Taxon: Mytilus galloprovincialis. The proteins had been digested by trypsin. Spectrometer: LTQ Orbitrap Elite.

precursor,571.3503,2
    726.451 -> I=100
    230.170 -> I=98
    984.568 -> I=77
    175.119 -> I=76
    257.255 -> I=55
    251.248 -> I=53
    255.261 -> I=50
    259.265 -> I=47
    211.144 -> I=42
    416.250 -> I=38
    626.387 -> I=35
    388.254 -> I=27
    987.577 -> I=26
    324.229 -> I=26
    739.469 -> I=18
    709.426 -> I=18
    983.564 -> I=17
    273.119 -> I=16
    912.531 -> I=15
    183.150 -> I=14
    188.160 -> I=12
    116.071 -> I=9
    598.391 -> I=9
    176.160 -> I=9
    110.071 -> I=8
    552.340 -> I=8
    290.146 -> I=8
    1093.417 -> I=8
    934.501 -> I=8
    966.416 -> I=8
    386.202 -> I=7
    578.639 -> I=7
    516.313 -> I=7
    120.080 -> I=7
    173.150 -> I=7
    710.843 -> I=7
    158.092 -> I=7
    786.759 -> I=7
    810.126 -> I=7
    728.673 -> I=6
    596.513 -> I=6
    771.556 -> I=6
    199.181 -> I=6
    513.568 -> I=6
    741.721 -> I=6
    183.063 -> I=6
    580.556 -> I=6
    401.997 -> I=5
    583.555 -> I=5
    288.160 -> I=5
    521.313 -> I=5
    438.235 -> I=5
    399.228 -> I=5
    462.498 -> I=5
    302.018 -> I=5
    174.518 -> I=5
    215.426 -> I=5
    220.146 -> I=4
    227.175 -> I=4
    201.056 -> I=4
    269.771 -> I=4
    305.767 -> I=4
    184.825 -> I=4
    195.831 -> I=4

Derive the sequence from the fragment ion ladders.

Given a precursor m/z of 571.3503 and a charge of 2+, the neutral mass equals 1140.686 Da.

The y series is read from the C-terminus and starts from water plus a proton (19.018):
y1 175.119: +156.101 = R
y2 290.146: +115.027 = D
y4 516.313: +226.167 = maybe L/I + L/I
y6 726.451: +210.138 = possibly L/I + P (order not shown)
Intact peptide (MH+) less the final y ion: 415.24 = W with the terminal +229.16

The b series is read from the N-terminus and starts from a proton (1.007):
b1 416.250: +415.243 = W with the terminal +229.16
b3 626.387: +210.137 = possibly L/I + P (order not shown)
b4 739.469: +113.082 = L/I
MH+ - H2O - last b ion: 384.21 = an unread stretch

The complement of y 290.146 lies 113.09 from b 739.469: L/I

Reading, N- to C-terminus: [TMT6plex]-W{210.137}LLDR (unresolved stretches are given as masses). Any L could be I.

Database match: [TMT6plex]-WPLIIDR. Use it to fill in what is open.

The gap of 210.137 is PL, calculated 210.137.
Calculated mass 1140.686 Da; observed 1140.686 Da.

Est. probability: 98%
Peak annotations: 175.119 = y1, 290.146 = y2, 516.313 = y4, 726.451 = y6, 416.250 = b1, 626.387 = b3, 739.469 = b4, 158.092 = y1-NH3, 273.119 = y2-NH3, 386.202 = y3-NH3, 709.426 = y6-NH3, 388.254 = a1, 598.391 = a3, 324.229 = internal PLI, 552.340 = internal PLIID, 230.170 = intact tag